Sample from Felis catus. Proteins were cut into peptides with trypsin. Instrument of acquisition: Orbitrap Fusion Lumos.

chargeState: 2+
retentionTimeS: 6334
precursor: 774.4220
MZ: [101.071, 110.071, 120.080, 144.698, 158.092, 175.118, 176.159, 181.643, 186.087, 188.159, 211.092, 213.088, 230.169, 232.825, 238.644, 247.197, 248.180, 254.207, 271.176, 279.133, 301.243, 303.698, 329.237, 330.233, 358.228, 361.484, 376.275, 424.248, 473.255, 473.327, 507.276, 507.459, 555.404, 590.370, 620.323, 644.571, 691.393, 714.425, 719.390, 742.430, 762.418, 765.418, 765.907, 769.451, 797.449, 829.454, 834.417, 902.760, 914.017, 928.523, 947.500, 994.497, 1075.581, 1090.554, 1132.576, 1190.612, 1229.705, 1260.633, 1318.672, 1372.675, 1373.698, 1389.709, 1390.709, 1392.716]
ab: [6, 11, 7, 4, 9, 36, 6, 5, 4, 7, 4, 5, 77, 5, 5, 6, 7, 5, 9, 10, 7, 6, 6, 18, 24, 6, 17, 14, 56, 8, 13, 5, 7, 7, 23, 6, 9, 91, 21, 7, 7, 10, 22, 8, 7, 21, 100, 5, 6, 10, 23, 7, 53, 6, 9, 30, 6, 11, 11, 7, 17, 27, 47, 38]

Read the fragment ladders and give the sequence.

Charge 2+ and m/z 774.4220 put the neutral mass of the precursor at 1546.829 Da.

The y-ion series, read from the C-terminus, with a start of 19.018 (water plus a proton):
y1 175.118: +156.100 = R
y? 714.425: +539.307 = a gap (residues unknown)
y? 829.454: +115.029 = D
y? 928.523: +99.069 = V
y? 1190.612: +262.089 = a gap, perhaps D + F, or M + M
The last y ion falls 357.22 short of MH+, which corresponds to Q with the terminal +229.16

Series: b; read from: N-terminus; start: a proton (1.007):
b1 358.228: +357.221 = Q with the terminal +229.16
b2 473.255: +115.027 = D
b3 620.323: +147.068 = F
b4 719.390: +99.067 = V
b5 834.417: +115.027 = D
b6 947.500: +113.083 = L/I
b8 1132.576: +185.076 = a gap, perhaps A + N, or G + Q
b9 1260.633: +128.057 = Q
Whole peptide (MH+, less water) minus the last b ion: 269.19 = a gap, perhaps L/I + R

Joining the ladders at b 1260.633 and y 175.118: 113.09 = L/I

So far the sequence reads [TMT6plex]-QDFVDL[185.076]QLR, with masses in place of the unread parts. Any L could be I.

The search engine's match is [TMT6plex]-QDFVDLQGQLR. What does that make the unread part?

The gap of 185.076 is QG, calculated 185.080.
Its calculated mass is 1546.831 Da, and the precursor gives 1546.829.

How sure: very high
Peak labels: 175.118 [y1], 714.425 [y6], 829.454 [y7], 928.523 [y8], 1190.612 [y10], 358.228 [b1], 473.255 [b2], 620.323 [b3], 719.390 [b4], 834.417 [b5], 947.500 [b6], 1132.576 [b8], 1260.633 [b9], 158.092 [y1-NH3], 271.176 [y2-NH3], 330.233 [a1], 691.393 [a4], 765.418 [parent-H2O(2+)], 765.907 [parent-NH3(2+)], 186.087 [int. QG], 101.071 [imm. Q], 120.080 [imm. F], 230.169 [intact tag]